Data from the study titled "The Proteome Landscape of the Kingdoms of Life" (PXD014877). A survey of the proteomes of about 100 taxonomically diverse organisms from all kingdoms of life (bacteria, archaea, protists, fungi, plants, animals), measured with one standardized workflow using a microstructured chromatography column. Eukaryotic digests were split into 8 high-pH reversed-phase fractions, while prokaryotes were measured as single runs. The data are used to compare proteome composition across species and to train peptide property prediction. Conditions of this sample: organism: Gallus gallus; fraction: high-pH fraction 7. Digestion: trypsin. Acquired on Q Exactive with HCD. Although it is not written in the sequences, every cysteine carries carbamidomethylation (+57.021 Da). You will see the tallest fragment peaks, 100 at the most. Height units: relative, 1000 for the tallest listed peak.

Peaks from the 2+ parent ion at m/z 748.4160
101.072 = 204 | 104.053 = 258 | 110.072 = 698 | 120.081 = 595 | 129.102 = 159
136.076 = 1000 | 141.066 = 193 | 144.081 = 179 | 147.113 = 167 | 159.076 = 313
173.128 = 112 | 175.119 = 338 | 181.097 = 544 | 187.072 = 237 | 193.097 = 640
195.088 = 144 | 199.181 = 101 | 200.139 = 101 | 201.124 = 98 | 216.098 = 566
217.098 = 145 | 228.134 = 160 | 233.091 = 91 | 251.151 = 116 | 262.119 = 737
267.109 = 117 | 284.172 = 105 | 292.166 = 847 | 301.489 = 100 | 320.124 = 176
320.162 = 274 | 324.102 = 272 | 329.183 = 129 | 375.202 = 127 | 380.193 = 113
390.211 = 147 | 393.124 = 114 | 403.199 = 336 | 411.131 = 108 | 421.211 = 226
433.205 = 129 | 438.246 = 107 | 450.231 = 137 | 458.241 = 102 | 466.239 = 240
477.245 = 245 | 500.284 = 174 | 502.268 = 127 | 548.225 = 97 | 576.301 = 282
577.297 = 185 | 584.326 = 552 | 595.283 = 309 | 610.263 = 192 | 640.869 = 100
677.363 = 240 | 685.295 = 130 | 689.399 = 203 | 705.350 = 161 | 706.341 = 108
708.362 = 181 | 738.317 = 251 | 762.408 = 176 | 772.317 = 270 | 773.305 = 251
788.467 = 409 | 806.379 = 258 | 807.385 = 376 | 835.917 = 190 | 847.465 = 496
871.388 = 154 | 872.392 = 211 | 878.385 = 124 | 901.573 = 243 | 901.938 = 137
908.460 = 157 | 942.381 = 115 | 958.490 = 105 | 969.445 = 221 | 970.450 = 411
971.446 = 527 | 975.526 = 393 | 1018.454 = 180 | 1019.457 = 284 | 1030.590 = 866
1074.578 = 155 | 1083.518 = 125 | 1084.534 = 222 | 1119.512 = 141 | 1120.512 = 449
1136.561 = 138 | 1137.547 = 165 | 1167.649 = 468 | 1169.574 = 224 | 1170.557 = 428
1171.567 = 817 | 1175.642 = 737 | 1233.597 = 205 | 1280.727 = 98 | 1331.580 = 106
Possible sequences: no peptide assigned
Precursor neutral mass: 1494.817 Da